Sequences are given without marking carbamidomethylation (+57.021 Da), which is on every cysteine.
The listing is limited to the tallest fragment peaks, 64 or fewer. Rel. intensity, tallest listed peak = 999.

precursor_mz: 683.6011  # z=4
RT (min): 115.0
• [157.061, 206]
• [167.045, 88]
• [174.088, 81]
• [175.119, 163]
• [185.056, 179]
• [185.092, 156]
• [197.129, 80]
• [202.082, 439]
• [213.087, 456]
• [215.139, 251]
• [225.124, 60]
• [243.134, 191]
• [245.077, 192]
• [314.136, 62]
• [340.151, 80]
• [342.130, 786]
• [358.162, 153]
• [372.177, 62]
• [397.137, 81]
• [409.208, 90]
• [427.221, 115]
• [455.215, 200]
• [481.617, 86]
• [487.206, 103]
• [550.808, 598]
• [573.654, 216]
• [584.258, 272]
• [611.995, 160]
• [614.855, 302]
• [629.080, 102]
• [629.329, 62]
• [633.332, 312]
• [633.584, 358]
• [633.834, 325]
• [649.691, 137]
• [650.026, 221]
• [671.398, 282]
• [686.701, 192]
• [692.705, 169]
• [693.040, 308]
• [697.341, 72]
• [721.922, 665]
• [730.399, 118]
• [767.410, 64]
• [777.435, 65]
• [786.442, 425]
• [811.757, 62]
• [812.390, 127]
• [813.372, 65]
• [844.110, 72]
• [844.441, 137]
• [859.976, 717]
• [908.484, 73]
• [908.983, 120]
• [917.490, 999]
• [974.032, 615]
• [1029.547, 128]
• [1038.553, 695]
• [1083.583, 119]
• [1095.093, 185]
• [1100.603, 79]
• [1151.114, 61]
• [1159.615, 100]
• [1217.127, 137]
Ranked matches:
- SNPDEIEIDFETLKPSTLRELER	99%
Modified residues: none
Chemical formula: C118H191N31O43
Theoretical neutral mass: 2730.3712 Da
Share of listed intensity explained: 92%
Bonds covered: 14 of 22
Source protein: Bromodomain-containing protein 4 (BRD4, O60885)
Species: Homo sapiens
Precursor neutral mass: 2730.375 Da
Order not fixed by the main ion series: S1-N2, P15-E22
Identified fragments:
• [157.061, 206] = ?
• [167.045, 88] = ?
• [174.088, 81] = a2
• [175.119, 163] = y1
• [185.056, 179] = b2-NH3
• [185.092, 156] = internal PS
• [197.129, 80] = internal TL-H2O
• [202.082, 439] = b2
• [213.087, 456] = internal PD
• [215.139, 251] = internal TL
• [225.124, 60] = internal EI-H2O
• [243.134, 191] = internal EI
• [245.077, 192] = internal DE
• [314.136, 62] = ?
• [340.151, 80] = internal DEI-H2O
• [342.130, 786] = internal PDE
• [358.162, 153] = internal DEI
• [372.177, 62] = internal EIE
• [397.137, 81] = b4-NH3
• [409.208, 90] = ?
• [427.221, 115] = ?
• [455.215, 200] = internal PDEI
• [481.617, 86] = y12+++
• [487.206, 103] = internal DEIE
• [550.808, 598] = y9++
• [573.654, 216] = y14+++
• [584.258, 272] = internal PDEIE
• [611.995, 160] = y15+++
• [614.855, 302] = y10++
• [629.080, 102] = ?
• [629.329, 62] = ?
• [633.332, 312] = y21++++
• [633.584, 358] = y21++++ M+1
• [633.834, 325] = y21++++ M+2
• [649.691, 137] = y16+++
• [650.026, 221] = y16+++ M+1
• [671.398, 282] = y11++
• [686.701, 192] = ?
• [692.705, 169] = y17+++
• [693.040, 308] = y17+++ M+1
• [697.341, 72] = internal PDEIEI
• [721.922, 665] = y12++
• [730.399, 118] = y18+++
• [767.410, 64] = ?
• [777.435, 65] = y13-H2O++
• [786.442, 425] = y13++
• [811.757, 62] = y20+++
• [812.390, 127] = ?
• [813.372, 65] = ?
• [844.110, 72] = y21+++
• [844.441, 137] = y21+++ M+1
• [859.976, 717] = y14++
• [908.484, 73] = y15-H2O++
• [908.983, 120] = y15-NH3++
• [917.490, 999] = y15++
• [974.032, 615] = y16++
• [1029.547, 128] = y17-H2O++
• [1038.553, 695] = y17++
• [1083.583, 119] = y9-NH3
• [1095.093, 185] = y18++
• [1100.603, 79] = y9
• [1151.114, 61] = y19-NH3++
• [1159.615, 100] = y19++
• [1217.127, 137] = y20++

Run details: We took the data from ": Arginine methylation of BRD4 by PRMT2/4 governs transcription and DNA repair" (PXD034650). The sample under study is from Homo sapiens. Recorded for this sample: strain: HEK293T; material: Myc-BRD4 immunoprecipitate gel band; genotype: overexpression of Myc-BRD4. The protein sample was treated with trypsin for digestion. Precursors were fragmented using HCD; instrument: Orbitrap Fusion Lumos.